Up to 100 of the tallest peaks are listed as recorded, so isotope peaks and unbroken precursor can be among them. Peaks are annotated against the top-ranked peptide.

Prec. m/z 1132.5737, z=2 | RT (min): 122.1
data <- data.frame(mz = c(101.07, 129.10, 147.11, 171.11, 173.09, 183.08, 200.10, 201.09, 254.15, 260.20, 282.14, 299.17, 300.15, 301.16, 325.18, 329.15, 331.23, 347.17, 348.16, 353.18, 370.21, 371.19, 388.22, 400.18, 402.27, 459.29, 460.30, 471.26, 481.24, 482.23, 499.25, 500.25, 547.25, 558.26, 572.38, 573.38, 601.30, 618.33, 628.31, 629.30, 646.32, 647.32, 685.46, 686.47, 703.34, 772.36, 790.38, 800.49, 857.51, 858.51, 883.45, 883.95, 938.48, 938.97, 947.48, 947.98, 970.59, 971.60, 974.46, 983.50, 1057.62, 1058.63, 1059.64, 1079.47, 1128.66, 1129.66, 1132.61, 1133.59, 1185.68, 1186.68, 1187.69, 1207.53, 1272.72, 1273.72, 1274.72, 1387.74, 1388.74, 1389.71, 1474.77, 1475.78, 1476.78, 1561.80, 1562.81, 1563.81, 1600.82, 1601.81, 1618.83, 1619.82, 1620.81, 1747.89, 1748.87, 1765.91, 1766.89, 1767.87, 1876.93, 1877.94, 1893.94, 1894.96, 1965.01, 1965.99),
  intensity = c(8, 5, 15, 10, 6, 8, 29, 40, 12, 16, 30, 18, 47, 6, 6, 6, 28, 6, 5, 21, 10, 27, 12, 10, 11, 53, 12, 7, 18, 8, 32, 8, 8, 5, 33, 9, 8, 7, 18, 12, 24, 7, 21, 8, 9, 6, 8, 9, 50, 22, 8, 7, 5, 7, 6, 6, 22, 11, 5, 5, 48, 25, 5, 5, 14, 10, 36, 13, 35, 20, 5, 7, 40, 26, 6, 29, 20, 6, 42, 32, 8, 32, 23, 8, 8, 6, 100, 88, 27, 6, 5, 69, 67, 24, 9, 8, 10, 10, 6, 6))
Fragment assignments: 101.07 imm. Q, 129.10 y1-H2O, 147.11 y1, 171.11 int. AV, 173.09 a2, 183.08 b2-H2O, 200.10 int. AQ, 201.09 b2, 260.20 y2, 282.14 b3-H2O, 299.17 int. VAQ, 300.15 b3, 301.16 b3 M+1, 331.23 y3, 347.17 int. AQF, 353.18 b4-H2O, 370.21 int. AVAQ, 371.19 b4, 402.27 y4, 459.29 y5, 460.30 y5 M+1, 471.26 a5, 481.24 b5-H2O, 499.25 b5, 500.25 b5 M+1, 572.38 y6, 573.38 y6 M+1, 628.31 b6-H2O, 646.32 b6, 647.32 b6 M+1, 685.46 y7, 686.47 y7 M+1, 703.34 b7, 772.36 b8-H2O, 790.38 b8, 800.49 y8, 857.51 y9, 858.51 y9 M+1, 883.45 y19 2+, 883.95 y19 2+ M+1, 938.48 y20-H2O 2+, 938.97 y20-NH3 2+, 947.48 y20 2+, 947.98 y20 2+ M+1, 970.59 y10, 971.60 y10 M+1, 1057.62 y11, 1058.63 y11 M+1, 1079.47 b11, 1128.66 y12, 1129.66 y12 M+1, 1185.68 y13, 1186.68 y13 M+1, 1187.69 y13 M+2, 1207.53 b13, 1272.72 y14, 1273.72 y14 M+1, 1274.72 y14 M+2, 1387.74 y15, 1388.74 y15 M+1, 1474.77 y16, 1475.78 y16 M+1, 1476.78 y16 M+2, 1561.80 y17, 1562.81 y17 M+1, 1563.81 y17 M+2, 1600.82 y18-H2O, 1601.81 y18-H2O M+1, 1618.83 y18, 1619.82 y18 M+1, 1620.81 y18 M+2, 1747.89 y19-H2O, 1748.87 y19-NH3, 1765.91 y19, 1876.93 y20-NH3, 1877.94 y20-NH3 M+1, 1893.94 y20, 1894.96 y20 M+1
Top hit: EAVAQFGSSDSGASLGDILGAALK
Probability correct: 99%
Elemental formula: C97H158N26O36
Mass error: -0.2 ppm
Bond coverage: 22 of 23
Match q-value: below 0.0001

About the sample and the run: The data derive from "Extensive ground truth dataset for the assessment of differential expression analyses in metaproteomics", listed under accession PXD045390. The proteins underwent trypsin digestion. Instrument and fragmentation method: Orbitrap Exploris 480, HCD.